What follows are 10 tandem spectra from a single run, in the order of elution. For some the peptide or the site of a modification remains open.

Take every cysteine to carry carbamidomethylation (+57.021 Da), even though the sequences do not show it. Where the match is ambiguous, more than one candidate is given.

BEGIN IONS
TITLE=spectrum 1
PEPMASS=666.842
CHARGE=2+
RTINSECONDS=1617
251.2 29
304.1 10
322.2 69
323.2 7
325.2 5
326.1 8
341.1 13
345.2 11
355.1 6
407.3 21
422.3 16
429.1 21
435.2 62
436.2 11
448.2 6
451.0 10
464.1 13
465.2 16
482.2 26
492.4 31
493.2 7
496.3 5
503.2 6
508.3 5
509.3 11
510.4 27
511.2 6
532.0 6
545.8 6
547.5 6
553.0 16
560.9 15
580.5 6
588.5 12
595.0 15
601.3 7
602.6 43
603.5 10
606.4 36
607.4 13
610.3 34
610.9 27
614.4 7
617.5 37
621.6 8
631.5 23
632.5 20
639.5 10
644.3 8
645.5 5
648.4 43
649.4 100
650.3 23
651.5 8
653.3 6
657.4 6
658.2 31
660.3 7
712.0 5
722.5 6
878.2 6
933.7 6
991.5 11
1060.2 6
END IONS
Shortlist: none found
Observed mass: 1331.669 Da

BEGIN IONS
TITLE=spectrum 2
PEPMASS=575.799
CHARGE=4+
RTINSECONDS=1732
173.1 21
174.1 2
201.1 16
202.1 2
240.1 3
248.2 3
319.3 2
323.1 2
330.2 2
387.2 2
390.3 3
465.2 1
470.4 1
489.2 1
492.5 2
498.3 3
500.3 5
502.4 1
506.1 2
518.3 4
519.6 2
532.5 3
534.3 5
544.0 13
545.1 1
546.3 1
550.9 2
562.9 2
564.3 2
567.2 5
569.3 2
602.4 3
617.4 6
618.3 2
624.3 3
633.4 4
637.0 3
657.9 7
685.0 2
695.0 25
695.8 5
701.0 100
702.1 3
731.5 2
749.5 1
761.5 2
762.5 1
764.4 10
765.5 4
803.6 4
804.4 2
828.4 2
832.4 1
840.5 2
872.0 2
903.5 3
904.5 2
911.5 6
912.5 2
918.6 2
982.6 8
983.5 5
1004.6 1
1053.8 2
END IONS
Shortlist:
- TVETKPFPQGAPHNGLQWHR (confidence 85%)
Modifications: none | Elemental formula: C104H154N32O28 | Species: Cutibacterium granulosum | Observed mass: 2299.167 Da
Annotated peaks: y3+ (498.3), y11++ (637.0), y12++ (701.0), b2+ (201.1), b3+ (330.2), b7+ (803.6), y18-H2O+++ (695.0), a2+ (173.1)

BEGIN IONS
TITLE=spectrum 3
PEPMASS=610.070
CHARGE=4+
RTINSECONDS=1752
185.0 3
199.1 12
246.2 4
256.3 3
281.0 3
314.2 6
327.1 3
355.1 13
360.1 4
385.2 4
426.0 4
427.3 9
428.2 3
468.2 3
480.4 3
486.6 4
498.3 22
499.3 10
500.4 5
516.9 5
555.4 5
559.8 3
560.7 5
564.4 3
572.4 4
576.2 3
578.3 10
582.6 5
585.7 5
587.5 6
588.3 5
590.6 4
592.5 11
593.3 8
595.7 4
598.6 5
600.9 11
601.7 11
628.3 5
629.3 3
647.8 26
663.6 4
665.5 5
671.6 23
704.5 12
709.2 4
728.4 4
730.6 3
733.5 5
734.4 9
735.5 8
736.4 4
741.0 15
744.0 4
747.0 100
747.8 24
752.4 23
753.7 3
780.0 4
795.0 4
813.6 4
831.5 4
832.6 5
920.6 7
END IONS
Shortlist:
- VVGATAGSDGKLESITLHTTGHER with an M+1 precursor (confidence 85%)
Modifications: none | Elemental formula: C102H170N32O37 | Observed mass: 2436.251 Da (M+1 peak)
Annotated peaks: y4+ (498.3), y22+++ (747.0), b2+ (199.1), b3+ (256.3), b4+ (327.1), b16++ (744.0)

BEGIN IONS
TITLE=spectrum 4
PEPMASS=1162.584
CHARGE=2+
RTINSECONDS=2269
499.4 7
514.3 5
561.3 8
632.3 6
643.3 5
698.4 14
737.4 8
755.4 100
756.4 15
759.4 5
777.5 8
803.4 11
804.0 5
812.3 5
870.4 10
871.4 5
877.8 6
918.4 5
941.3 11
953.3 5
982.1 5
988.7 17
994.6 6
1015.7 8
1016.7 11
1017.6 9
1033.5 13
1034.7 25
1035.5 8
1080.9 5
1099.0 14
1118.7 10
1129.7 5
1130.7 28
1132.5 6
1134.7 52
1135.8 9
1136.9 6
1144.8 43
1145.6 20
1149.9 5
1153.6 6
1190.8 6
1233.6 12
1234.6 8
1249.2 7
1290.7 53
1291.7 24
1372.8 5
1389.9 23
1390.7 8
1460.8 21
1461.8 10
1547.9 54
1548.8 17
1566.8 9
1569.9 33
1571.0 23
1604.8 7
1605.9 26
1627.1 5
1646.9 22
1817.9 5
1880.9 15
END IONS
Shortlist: no reliable match
Observed mass: 2323.153 Da

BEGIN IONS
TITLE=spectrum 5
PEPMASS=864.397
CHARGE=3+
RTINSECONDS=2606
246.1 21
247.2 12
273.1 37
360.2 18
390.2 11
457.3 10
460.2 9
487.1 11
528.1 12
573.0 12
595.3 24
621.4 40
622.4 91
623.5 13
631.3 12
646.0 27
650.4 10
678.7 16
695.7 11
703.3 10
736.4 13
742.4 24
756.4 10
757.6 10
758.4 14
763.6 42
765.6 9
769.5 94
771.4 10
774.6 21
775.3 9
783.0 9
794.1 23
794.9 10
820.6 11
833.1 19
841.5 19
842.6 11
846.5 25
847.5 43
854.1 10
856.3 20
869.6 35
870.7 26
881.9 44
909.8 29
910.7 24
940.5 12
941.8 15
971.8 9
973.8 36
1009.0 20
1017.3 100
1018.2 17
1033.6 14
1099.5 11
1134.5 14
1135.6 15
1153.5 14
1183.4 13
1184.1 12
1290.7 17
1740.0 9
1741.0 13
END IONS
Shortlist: not identified
Observed mass: 2590.169 Da

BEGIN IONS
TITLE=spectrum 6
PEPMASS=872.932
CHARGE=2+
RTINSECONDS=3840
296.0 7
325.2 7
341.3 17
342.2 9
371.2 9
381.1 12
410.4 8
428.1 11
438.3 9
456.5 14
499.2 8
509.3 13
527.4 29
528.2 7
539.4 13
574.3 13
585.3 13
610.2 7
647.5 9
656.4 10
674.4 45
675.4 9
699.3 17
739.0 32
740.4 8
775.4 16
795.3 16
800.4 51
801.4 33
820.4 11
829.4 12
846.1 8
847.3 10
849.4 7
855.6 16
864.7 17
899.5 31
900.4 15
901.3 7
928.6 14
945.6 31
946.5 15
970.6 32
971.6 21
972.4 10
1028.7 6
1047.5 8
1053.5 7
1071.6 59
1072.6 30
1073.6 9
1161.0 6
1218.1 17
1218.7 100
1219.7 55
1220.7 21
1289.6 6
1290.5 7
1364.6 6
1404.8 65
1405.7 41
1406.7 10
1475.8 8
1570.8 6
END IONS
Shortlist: unknown
Observed mass: 1743.849 Da

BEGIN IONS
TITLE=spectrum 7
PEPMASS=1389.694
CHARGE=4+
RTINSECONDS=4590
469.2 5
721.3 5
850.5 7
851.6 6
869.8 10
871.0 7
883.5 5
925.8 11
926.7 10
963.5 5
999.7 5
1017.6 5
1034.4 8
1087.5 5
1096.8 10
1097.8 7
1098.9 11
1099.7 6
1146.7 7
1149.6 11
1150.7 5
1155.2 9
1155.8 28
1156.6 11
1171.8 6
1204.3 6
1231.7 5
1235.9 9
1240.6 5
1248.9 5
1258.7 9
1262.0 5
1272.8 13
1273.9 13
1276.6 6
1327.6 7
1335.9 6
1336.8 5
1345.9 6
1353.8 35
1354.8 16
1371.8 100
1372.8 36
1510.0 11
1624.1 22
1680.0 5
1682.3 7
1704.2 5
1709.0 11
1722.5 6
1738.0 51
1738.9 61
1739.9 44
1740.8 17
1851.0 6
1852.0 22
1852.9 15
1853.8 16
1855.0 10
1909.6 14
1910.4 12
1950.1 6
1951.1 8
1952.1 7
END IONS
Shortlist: unassigned
Observed mass: 5554.747 Da

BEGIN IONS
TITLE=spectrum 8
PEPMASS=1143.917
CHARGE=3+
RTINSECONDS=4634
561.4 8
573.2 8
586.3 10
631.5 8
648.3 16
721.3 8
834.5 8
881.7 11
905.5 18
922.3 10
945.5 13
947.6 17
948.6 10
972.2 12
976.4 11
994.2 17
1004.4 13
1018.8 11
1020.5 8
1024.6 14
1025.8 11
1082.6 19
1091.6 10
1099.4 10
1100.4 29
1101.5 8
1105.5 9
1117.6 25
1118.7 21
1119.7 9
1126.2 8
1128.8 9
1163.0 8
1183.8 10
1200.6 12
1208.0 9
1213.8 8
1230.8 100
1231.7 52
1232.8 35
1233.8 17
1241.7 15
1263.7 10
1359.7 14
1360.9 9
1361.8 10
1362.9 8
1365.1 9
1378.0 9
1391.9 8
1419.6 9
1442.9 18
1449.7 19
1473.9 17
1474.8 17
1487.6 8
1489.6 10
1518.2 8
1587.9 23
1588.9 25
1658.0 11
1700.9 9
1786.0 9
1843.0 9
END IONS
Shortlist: no confident match
Observed mass: 3428.729 Da

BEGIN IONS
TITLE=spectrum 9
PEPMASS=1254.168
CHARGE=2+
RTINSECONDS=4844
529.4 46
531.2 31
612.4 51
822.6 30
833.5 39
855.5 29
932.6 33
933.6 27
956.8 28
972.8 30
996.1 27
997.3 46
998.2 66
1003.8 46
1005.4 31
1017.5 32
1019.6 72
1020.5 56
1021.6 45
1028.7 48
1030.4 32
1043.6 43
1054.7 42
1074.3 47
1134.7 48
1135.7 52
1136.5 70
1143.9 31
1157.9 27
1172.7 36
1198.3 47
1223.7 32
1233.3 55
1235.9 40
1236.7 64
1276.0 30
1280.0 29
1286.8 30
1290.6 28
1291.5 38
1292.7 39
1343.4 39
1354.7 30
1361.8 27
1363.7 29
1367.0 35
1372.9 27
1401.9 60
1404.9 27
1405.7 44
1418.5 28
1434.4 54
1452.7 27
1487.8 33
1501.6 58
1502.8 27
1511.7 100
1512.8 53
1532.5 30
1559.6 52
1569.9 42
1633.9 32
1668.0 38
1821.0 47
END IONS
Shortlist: not identified
Observed mass: 2506.321 Da

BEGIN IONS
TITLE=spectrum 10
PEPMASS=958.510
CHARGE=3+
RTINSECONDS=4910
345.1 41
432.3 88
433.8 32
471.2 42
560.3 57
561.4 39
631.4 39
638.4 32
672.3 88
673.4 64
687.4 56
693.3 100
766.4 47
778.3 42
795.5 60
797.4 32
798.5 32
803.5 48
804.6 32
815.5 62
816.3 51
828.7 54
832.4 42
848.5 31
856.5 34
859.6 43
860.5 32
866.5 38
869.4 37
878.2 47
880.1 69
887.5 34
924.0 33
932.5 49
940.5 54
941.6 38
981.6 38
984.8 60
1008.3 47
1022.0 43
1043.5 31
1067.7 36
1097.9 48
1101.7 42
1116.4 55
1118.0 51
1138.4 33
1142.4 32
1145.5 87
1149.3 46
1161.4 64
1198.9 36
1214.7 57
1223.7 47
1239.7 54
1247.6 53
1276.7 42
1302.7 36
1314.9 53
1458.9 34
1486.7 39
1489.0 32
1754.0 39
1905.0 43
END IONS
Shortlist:
- TMLNLVSQLSGVATATAAWVDALAGSPTK (confidence 90%)
Modifications: none | Elemental formula: C126H209N33O41S | Observed mass: 2872.508 Da
Annotated peaks: y3+ (345.1), y4+ (432.3), y6+ (560.3), y7+ (673.4), y9+ (859.6), y17++ (816.3), y23++ (1101.7), b6+ (672.3), b8+ (887.5), b20++ (1008.3), b8-H2O+ (869.4)

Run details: Taxon: Cutibacterium granulosum DSM 20700. For digestion, trypsin was used. Note that the data were acquired on Orbitrap Fusion Lumos with CID fragmentation. Fragment masses are of low resolution, good to about 0.5 m/z.